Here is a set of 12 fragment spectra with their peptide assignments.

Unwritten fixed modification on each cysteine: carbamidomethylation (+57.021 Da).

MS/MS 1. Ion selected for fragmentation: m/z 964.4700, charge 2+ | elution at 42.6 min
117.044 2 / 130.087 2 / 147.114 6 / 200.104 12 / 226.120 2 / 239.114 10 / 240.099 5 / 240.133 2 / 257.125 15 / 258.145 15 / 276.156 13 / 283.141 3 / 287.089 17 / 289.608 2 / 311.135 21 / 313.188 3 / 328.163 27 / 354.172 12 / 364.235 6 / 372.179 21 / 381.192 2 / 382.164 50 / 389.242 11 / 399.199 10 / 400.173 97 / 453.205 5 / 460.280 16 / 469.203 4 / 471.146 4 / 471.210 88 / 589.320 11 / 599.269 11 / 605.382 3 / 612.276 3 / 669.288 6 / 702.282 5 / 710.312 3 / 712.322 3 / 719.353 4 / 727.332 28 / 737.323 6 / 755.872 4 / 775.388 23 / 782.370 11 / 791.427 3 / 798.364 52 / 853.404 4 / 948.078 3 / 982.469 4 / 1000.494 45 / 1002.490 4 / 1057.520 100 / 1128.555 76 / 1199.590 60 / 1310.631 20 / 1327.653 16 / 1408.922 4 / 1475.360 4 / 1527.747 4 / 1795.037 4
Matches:
1. EGTLAQ[+0.9840]QAAGPQGEEALEK (98%)
PTMs: deamidation on Q6
Formula: C80H130N22O33
Share of listed intensity explained: 48%
Measured neutral mass: 1926.925 Da
Assignments:
mz,ion
147.114,y_1 +K
276.156,y_2 +E
389.242,y_3 +L
460.280,y_4 +A
589.320,y_5 +E
775.388,y_7 +GE
1000.494,y_9 +PQ
1057.520,y_10 +G
1128.555,y_11 +A
1199.590,y_12 +A
1327.653,y_13 +Q
1527.747,y_15 +AQ[+0.9840]
130.087,y_1-NH3
258.145,y_2-H2O
1310.631,y_13-NH3
712.322,b_7-NH3
782.370,b_8-H2O
853.404,b_9-H2O
200.104,internal-QA
226.120,internal-PQ
283.141,internal-GPQ
328.163,internal-QAAG

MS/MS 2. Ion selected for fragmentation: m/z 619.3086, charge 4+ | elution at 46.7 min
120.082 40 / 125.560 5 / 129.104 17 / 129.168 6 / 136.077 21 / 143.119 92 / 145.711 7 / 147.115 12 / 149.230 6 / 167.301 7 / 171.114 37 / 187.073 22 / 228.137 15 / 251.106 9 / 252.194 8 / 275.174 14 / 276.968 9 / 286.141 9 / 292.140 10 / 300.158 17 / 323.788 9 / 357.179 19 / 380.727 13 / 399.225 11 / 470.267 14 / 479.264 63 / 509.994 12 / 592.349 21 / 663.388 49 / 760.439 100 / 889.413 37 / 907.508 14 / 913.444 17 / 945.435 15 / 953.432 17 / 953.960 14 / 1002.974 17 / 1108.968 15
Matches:
1. AVGEIVQDYDSDKM[+15.9949]FPALGFGAK (99%)
PTMs: oxidation on M14
Formula: C111H168N26O36S
Share of listed intensity explained: 82%
Measured neutral mass: 2473.205 Da
Assignments:
mz,ion
147.115,y_1 +K
275.174,y_3 +GA
479.264,y_5 +GF
592.349,y_6 +L
663.388,y_7 +A
760.439,y_8 +P
380.727,y_8++
907.508,y_9 +F
889.413,y_16++
953.432,y_17++ +Q
1002.974,y_18++ +V
171.114,b_2 +AV
228.137,b_3 +G
357.179,b_4 +E
470.267,b_5 +I
129.104,y_1-H2O
143.119,a_2
187.073,internal-GE
286.141,internal-VGE
300.158,internal-GEI
399.225,internal-VGEI
120.082,immonium F
136.077,immonium Y

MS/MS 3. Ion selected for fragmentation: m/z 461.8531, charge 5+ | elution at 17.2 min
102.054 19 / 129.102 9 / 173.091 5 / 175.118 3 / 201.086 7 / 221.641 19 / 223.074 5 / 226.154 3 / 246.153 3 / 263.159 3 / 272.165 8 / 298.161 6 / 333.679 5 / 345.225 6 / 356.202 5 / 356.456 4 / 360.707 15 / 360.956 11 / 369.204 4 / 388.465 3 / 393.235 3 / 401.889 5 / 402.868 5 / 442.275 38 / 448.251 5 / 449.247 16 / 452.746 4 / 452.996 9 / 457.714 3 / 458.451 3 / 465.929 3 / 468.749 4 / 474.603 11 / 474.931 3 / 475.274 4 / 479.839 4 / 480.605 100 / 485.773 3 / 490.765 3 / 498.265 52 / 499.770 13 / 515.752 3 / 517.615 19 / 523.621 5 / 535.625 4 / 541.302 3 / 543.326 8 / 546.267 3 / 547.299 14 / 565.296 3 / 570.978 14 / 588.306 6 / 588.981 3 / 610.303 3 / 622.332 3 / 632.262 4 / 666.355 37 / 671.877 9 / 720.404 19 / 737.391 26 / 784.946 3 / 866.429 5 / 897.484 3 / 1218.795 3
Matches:
1. SGPKGAPAAEPGKRSEGGKTPVAR (99%)
PTMs: none
Formula: C97H165N33O32
Share of listed intensity explained: 72%
Measured neutral mass: 2304.229 Da
Assignments:
mz,ion
175.118,y_1 +R
246.153,y_2 +A
345.225,y_3 +V
442.275,y_4 +P
221.641,y_4++
543.326,y_5 +T
272.165,y_5++
393.235,y_8++ +GGK
671.877,y_13++
448.251,y_13+++
720.404,y_14++ +P
480.605,y_14+++
523.621,y_15+++ +E
547.299,y_16+++ +A
570.978,y_17+++ +A
498.265,b_6
298.161,b_7++ +P
666.355,b_8 +A
333.679,b_8++
737.391,b_9 +A
369.204,b_9++
866.429,b_10 +E
588.306,b_19+++
263.159,y_5-H2O++
897.484,y_9-NH3
449.247,y_9-NH3++
458.451,precursor-NH3^5
173.091,internal-AE-CO
201.086,internal-AE
226.154,internal-PK
102.054,immonium E

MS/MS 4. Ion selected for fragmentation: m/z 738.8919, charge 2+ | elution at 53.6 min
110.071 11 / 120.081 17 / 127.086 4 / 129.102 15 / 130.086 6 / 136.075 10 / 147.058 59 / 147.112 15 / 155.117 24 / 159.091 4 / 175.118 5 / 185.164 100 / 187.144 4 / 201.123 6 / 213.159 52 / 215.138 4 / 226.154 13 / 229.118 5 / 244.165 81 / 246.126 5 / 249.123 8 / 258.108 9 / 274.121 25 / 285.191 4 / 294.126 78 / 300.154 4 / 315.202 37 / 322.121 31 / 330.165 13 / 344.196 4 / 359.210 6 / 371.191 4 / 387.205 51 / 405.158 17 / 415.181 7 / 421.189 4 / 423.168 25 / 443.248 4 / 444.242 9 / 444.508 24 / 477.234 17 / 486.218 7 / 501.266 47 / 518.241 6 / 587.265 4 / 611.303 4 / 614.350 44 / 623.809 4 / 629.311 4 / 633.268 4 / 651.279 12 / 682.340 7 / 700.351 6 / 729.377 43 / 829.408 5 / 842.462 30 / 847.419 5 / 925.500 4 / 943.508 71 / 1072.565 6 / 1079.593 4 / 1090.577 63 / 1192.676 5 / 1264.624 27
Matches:
1. [+43.0058]-IVMFTIDIGEAPK (99%)
PTMs: carbamylation on the N-terminus
Formula: C67H109N15O20S
Share of listed intensity explained: 52%
Measured neutral mass: 1475.769 Da
Assignments:
mz,ion
147.112,y_1 +K
244.165,y_2 +P
315.202,y_3 +A
444.242,y_4 +E
501.266,y_5 +G
614.350,y_6 +I
729.377,y_7 +D
842.462,y_8 +I
943.508,y_9 +T
1090.577,y_10 +F
387.205,b_3 +[+43.0058]-IVM
130.086,y_1-NH3
226.154,y_2-H2O
925.500,y_9-H2O
1072.565,y_10-H2O
129.102,a_1
359.210,a_3
187.144,internal-TI-CO
201.123,internal-ID-CO
215.138,internal-TI
229.118,internal-ID
249.123,internal-FT
258.108,internal-GEA
300.154,internal-IGE
330.165,internal-TID
371.191,internal-IGEA
415.181,internal-DIGE
443.248,internal-TIDI
477.234,internal-FTID
120.081,immonium F

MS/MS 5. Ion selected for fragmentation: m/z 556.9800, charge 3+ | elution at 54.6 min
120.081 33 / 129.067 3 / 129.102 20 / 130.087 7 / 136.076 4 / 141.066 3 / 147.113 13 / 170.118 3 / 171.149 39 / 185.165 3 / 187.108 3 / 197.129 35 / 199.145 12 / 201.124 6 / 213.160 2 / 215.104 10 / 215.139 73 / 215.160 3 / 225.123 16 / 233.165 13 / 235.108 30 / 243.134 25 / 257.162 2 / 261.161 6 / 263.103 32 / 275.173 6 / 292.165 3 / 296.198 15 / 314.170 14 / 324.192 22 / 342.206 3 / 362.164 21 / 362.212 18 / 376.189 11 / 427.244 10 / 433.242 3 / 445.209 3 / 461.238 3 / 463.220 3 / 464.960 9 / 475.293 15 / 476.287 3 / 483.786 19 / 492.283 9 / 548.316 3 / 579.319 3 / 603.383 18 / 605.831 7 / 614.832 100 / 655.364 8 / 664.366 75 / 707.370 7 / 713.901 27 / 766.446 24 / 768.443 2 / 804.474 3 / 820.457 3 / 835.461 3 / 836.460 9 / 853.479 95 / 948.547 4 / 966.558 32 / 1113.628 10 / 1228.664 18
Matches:
1. ELVVDFLSYKLSQK (99%)
PTMs: none
Formula: C78H125N17O23
Share of listed intensity explained: 87%
Measured neutral mass: 1667.918 Da
Assignments:
mz,ion
147.113,y_1 +K
275.173,y_2 +Q
475.293,y_4 +LS
603.383,y_5 +K
766.446,y_6 +Y
853.479,y_7 +S
427.244,y_7++
966.558,y_8 +L
483.786,y_8++
1113.628,y_9 +F
1228.664,y_10 +D
614.832,y_10++
664.366,y_11++ +V
713.901,y_12++ +V
243.134,b_2 +EL
342.206,b_3 +V
129.102,y_1-H2O
130.087,y_1-NH3
257.162,y_2-H2O
835.461,y_7-H2O
836.460,y_7-NH3
948.547,y_8-H2O
548.316,y_9-H2O++
605.831,y_10-H2O++
655.364,y_11-H2O++
225.123,b_2-H2O
324.192,b_3-H2O
215.139,a_2
171.149,internal-VV-CO
185.165,internal-LV-CO
187.108,internal-VD-CO
199.145,internal-VV
201.124,internal-LS
213.160,internal-LV
215.104,internal-VD
233.165,internal-FL-CO
235.108,internal-DF-CO
261.161,internal-FL
263.103,internal-DF
292.165,internal-YK
314.170,internal-VVD
376.189,internal-DFL
461.238,internal-VVDF
463.220,internal-DFLS
492.283,internal-LSYK
120.081,immonium F
136.076,immonium Y

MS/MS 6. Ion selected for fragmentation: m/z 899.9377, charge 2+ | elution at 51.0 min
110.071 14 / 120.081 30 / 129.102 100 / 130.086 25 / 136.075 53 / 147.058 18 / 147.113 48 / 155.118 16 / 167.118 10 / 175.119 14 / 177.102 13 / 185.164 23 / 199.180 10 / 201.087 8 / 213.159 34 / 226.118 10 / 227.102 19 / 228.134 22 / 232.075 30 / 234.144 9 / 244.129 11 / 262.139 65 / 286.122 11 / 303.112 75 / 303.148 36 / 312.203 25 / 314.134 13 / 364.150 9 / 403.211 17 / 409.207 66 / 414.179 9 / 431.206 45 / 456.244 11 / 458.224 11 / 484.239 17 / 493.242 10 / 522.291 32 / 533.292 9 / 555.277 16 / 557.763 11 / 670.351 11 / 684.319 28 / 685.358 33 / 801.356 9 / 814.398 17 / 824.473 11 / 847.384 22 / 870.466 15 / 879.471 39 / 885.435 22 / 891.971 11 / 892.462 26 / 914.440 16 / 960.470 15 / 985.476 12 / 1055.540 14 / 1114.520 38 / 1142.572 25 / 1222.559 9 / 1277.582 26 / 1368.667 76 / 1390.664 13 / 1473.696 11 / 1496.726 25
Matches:
1. [+43.0058]-KMGAPESGLAEYLFDK (99%)
PTMs: carbamylation on the N-terminus
Formula: C80H123N19O26S
Share of listed intensity explained: 65%
Measured neutral mass: 1797.861 Da
Assignments:
mz,ion
147.113,y_1 +K
262.139,y_2 +D
409.207,y_3 +F
522.291,y_4 +L
685.358,y_5 +Y
814.398,y_6 +E
885.435,y_7 +A
1055.540,y_9 +GL
1142.572,y_10 +S
1368.667,y_12 +PE
1496.726,y_14 +GA
303.148,b_2 +[+43.0058]-KM
431.206,b_4 +GA
801.356,b_8
914.440,b_9 +L
985.476,b_10 +A
493.242,b_10++
1114.520,b_11 +E
557.763,b_11++
1277.582,b_12 +Y
1390.664,b_13 +L
129.102,y_1-H2O
130.086,y_1-NH3
244.129,y_2-H2O
286.122,b_2-NH3
414.179,b_4-NH3
484.239,b_10-H2O++
403.211,a_4
201.087,internal-AE
226.118,internal-GAP
227.102,internal-PE
314.134,internal-PES
364.150,internal-AEY
555.277,internal-PESGLA
120.081,immonium F
136.075,immonium Y

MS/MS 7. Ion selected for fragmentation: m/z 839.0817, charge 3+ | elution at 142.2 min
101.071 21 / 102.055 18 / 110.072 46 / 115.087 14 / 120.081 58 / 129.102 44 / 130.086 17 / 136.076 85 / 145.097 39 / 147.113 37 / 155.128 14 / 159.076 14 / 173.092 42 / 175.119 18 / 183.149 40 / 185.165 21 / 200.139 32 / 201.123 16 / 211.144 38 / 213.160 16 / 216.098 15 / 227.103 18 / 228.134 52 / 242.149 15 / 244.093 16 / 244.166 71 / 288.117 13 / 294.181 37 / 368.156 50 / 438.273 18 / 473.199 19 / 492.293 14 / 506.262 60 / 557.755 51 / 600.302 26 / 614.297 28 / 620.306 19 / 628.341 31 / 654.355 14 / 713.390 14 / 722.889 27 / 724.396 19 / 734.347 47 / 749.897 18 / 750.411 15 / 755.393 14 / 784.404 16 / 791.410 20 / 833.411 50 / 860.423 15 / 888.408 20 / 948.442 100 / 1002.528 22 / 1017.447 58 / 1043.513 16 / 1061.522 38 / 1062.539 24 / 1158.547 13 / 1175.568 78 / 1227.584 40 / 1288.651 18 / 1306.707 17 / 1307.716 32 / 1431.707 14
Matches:
1. TADNATKN[+0.9840]AEPLINLDVNNPDFK (85%)
2. TADN[+0.9840]ATKNAEPLINLDVNNPDFK (10%)
The peaks do not settle the modification site.
PTMs: deamidation on N8
Formula: C108H171N29O40
Share of listed intensity explained: 61%
Measured neutral mass: 2514.223 Da
Assignments, taking the likeliest candidate:
mz,ion
147.113,y_1 +K
294.181,y_2 +F
506.262,y_4 +PD
620.306,y_5 +N
734.347,y_6 +N
833.411,y_7 +V
948.442,y_8 +D
1061.522,y_9 +L
1175.568,y_10 +N
1288.651,y_11 +I
749.897,y_13++ +PL
173.092,b_2 +TA
288.117,b_3 +D
473.199,b_5 +NA
888.408,b_9
1017.447,b_10 +E
557.755,b_11++ +P
1227.584,b_12 +L
614.297,b_12++
784.404,b_15++ +INL
129.102,y_1-H2O
130.086,y_1-NH3
1043.513,y_9-H2O
1158.547,y_10-NH3
145.097,a_2
183.149,internal-PL-CO
200.139,internal-IN-CO
211.144,internal-PL
227.103,internal-EP
228.134,internal-IN
438.273,internal-PLIN
102.055,immonium E
120.081,immonium F

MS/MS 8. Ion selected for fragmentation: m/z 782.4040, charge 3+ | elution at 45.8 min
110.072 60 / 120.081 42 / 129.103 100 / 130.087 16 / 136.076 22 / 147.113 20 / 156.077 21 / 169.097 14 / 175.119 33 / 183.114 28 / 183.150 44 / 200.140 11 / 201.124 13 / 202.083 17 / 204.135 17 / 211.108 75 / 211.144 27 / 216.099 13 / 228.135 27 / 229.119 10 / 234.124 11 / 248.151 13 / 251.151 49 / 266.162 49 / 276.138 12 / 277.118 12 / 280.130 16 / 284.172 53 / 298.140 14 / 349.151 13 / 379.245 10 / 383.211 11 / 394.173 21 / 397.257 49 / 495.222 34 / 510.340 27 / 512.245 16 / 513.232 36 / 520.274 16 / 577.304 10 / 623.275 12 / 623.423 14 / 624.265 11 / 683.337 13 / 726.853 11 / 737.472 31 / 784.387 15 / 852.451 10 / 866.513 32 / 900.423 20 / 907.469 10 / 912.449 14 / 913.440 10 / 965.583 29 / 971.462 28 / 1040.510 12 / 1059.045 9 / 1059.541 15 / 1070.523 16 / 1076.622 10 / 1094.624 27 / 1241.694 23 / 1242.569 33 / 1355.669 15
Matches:
1. LNSNTQGEMKFEVENLILHK isolated at M+1 (85%)
PTMs: none
Formula: C102H166N28O33S
Share of listed intensity explained: 60%
Measured neutral mass: 2344.190 Da (M+1 peak)
Assignments:
mz,ion
147.113,y_1 +K
284.172,y_2 +H
397.257,y_3 +L
510.340,y_4 +I
623.423,y_5 +L
737.472,y_6 +N
866.513,y_7 +E
965.583,y_8 +V
1094.624,y_9 +E
1241.694,y_10 +F
1059.045,y_18++
228.135,b_2 +LN
129.103,y_1-H2O
130.087,y_1-NH3
266.162,y_2-H2O
379.245,y_3-H2O
1076.622,y_9-H2O
211.108,b_2-NH3
298.140,b_3-NH3
512.245,b_5-H2O
513.232,b_5-NH3
200.140,a_2
201.124,internal-EV-CO
202.083,internal-NS
216.099,internal-NT
229.119,internal-EV
251.151,internal-LH
277.118,internal-FE
110.072,immonium H
120.081,immonium F
1059.541,y_18++ isotope

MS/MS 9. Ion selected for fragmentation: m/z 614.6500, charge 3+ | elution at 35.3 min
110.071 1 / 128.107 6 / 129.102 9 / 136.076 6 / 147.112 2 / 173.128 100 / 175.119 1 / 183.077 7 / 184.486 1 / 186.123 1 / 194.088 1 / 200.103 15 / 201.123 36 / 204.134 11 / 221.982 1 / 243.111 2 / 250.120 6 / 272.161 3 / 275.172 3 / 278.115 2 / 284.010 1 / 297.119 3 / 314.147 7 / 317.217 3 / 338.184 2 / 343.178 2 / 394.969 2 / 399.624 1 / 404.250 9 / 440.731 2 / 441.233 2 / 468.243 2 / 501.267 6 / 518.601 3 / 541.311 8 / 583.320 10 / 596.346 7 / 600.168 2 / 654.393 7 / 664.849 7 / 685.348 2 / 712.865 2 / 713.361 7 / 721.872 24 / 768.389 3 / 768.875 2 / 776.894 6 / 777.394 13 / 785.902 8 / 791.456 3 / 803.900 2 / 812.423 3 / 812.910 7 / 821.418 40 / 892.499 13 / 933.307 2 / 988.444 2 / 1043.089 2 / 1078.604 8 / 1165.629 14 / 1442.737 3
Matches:
1. TVAQNYSSVTHLHSIGK (90%)
PTMs: none
Formula: C80H128N24O26
Share of listed intensity explained: 85%
Measured neutral mass: 1840.928 Da
Assignments:
mz,ion
147.112,y_1 +K
204.134,y_2 +G
317.217,y_3 +I
404.250,y_4 +S
541.311,y_5 +H
654.393,y_6 +L
791.456,y_7 +H
892.499,y_8 +T
1078.604,y_10 +SV
1165.629,y_11 +S
583.320,y_11++
664.849,y_12++ +Y
1442.737,y_13 +N
721.872,y_13++
785.902,y_14++ +Q
821.418,y_15++ +A
201.123,b_2 +TV
272.161,b_3 +A
129.102,y_1-H2O
186.123,y_2-H2O
712.865,y_13-H2O++
713.361,y_13-NH3++
776.894,y_14-H2O++
777.394,y_14-NH3++
812.423,y_15-H2O++
812.910,y_15-NH3++
173.128,a_2
200.103,internal-AQ
243.111,internal-QN
250.120,internal-NY-CO
278.115,internal-NY
314.147,internal-AQN
338.184,internal-VTH
110.071,immonium H
136.076,immonium Y

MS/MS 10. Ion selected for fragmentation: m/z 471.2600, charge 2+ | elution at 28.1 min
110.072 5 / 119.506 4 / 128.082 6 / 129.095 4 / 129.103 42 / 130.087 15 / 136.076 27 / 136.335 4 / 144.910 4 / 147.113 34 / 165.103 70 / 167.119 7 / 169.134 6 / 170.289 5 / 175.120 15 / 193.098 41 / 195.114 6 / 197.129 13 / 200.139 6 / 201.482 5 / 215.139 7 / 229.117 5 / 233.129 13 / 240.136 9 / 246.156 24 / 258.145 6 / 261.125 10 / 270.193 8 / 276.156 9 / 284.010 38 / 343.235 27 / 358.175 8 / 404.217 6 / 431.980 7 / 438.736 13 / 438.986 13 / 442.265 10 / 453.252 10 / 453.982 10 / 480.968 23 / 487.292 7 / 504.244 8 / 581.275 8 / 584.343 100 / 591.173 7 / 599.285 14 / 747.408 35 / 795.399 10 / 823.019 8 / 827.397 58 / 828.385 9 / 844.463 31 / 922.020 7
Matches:
1. PPYPGSPVK (99%)
PTMs: none
Formula: C45H68N10O12
Share of listed intensity explained: 42%
Measured neutral mass: 940.505 Da
Assignments:
mz,ion
147.113,y_1 +K
343.235,y_3 +PV
487.292,y_5 +GS
584.343,y_6 +P
747.408,y_7 +Y
844.463,y_8 +P
195.114,b_2 +PP
358.175,b_3 +Y
599.285,b_6 +PGS
795.399,b_8 +PV
129.103,y_1-H2O
130.087,y_1-NH3
581.275,b_6-H2O
167.119,a_2
136.076,immonium Y

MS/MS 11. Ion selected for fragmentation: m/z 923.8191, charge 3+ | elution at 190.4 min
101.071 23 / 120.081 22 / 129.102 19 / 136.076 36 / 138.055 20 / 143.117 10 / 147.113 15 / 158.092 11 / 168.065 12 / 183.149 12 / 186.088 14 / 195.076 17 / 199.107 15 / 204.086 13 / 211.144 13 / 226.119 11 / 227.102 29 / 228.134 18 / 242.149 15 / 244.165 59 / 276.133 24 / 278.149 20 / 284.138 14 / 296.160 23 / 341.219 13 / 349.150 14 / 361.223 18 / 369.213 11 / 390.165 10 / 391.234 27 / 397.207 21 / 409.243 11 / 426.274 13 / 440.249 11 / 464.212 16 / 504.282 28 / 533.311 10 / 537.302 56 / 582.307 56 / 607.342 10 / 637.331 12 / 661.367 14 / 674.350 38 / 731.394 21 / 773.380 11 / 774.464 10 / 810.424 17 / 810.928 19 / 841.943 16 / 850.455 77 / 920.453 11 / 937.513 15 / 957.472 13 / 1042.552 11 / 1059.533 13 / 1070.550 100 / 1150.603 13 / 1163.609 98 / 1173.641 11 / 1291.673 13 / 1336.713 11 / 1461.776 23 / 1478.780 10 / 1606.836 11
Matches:
1. KN[+0.9840]GYPLPEGLPPTLQPEYLQAAFPK (99%)
PTMs: deamidation on N2
Formula: C131H197N29O37
Share of listed intensity explained: 70%
Measured neutral mass: 2768.435 Da
Assignments:
mz,ion
147.113,y_1 +K
244.165,y_2 +P
391.234,y_3 +F
533.311,y_5 +AA
661.367,y_6 +Q
937.513,y_8 +YL
1163.609,y_10 +PE
582.307,y_10++
1291.673,y_11 +Q
850.455,y_15++
464.212,b_4
674.350,b_6 +PL
957.472,b_9 +PEG
1070.550,b_10 +L
1478.780,b_14
1606.836,b_15 +Q
129.102,y_1-H2O
637.331,y_11-H2O++
841.943,y_15-NH3++
226.119,b_2-H2O
227.102,b_2-NH3
1042.552,a_10
183.149,internal-PL-CO
199.107,internal-PT
211.144,internal-PL
242.149,internal-LQ
278.149,internal-PPT-H2O
296.160,internal-PPT
390.165,internal-PEY
397.207,internal-LPEG
409.243,internal-LPPT
440.249,internal-PTLQ
537.302,internal-PPTLQ
607.342,internal-PLPEGL
101.071,immonium Q
120.081,immonium F
136.076,immonium Y

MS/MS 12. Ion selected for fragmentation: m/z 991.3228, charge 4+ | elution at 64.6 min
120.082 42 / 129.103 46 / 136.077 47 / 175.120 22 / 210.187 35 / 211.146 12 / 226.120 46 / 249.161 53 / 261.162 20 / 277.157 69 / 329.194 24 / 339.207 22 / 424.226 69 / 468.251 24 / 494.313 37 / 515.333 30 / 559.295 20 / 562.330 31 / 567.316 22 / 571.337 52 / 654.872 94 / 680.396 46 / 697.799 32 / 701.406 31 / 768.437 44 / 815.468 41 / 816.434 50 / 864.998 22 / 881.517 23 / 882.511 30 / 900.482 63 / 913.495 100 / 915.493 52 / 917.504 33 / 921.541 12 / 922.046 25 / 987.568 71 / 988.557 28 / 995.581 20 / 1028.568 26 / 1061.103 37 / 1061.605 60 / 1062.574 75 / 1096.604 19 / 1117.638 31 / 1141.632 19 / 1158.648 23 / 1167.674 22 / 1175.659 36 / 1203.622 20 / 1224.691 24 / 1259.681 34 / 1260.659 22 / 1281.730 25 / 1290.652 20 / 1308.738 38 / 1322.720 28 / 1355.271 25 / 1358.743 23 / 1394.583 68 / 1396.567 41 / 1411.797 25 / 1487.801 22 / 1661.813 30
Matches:
1. [-17.0265]-QRIIWGYKILFLDVLFPLVVDKFLFVDADQIVR (99%)
PTMs: cyclisation to pyroglutamate on the N-terminus
Formula: C195H297N43O45
Share of listed intensity explained: 46%
Measured neutral mass: 3961.262 Da
Assignments:
mz,ion
175.120,y_1 +R
515.333,y_4 +QIV
701.406,y_6 +AD
816.434,y_7 +D
915.493,y_8 +V
1062.574,y_9 +F
1175.659,y_10 +L
1322.720,y_11 +F
882.511,y_15++
987.568,y_17++ +PL
1061.103,y_18++ +F
1117.638,y_19++ +L
1224.691,y_21++ +DV
494.313,b_4
680.396,b_5 +W
900.482,b_7 +GY
1028.568,b_8 +K
571.337,b_9++ +I
815.468,b_13++
864.998,b_14++ +V
921.541,b_15++ +L
1158.648,y_20-NH3++
562.330,b_9-H2O++
211.146,internal-PL
261.162,internal-LF
120.082,immonium F
136.077,immonium Y
922.046,b_15++ isotope
1061.605,y_18++ isotope

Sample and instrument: Sample origin: Homo sapiens. The digesting enzyme was trypsin. The technique used to fragment the peptides was HCD.